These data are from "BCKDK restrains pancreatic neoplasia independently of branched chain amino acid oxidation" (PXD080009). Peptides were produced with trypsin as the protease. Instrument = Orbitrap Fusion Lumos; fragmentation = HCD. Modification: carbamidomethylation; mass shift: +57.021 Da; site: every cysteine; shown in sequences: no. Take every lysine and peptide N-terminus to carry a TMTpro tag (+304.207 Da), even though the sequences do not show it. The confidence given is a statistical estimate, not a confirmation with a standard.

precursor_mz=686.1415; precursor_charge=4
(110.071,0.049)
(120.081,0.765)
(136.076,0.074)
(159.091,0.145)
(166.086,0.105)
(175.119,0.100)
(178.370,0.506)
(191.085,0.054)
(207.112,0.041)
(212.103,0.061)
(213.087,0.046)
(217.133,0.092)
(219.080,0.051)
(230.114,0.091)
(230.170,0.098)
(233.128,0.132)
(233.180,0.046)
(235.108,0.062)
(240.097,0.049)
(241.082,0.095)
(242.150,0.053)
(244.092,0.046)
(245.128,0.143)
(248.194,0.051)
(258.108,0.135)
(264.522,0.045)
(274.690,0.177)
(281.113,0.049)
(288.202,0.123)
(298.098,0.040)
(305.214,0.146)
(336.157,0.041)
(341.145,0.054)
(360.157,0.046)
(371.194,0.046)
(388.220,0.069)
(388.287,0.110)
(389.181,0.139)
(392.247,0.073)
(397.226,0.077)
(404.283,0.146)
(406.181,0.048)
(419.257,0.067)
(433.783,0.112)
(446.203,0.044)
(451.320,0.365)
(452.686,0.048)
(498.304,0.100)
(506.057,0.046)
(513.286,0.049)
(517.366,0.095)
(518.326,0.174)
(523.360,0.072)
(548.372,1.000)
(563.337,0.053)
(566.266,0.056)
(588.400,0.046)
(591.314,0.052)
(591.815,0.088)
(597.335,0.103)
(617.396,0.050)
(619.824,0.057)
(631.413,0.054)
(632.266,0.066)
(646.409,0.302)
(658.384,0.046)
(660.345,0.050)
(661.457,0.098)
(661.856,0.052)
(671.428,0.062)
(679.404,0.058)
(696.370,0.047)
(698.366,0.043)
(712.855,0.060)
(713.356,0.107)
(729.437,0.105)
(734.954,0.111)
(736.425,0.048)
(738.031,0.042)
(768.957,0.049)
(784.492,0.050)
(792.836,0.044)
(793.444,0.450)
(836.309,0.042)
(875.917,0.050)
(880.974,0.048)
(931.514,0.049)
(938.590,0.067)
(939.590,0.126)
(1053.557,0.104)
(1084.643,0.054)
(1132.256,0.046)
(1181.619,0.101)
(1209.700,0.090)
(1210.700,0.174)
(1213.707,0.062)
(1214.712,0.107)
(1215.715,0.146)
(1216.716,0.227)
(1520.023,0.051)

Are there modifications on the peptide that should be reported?
Yes, modified as follows: oxidation on M4.

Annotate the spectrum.
y1 +K	451.32
y2 +P	548.37
y2^2	274.69
y3 +L	661.46
b1 +V	404.28
b2 +L	517.37
b3 +E	646.41
b4 +M(ox)	793.44
b6 +PY	1053.56
b7 +Q	1181.62
GGE internal	244.09
PYQ internal	389.18
PYQG internal	446.20
PYQGGE internal	632.27
Imm-Y	136.08
whole tag	305.21

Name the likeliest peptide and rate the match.
VLEM(ox)PYQGGELSMVILLPK (near certain)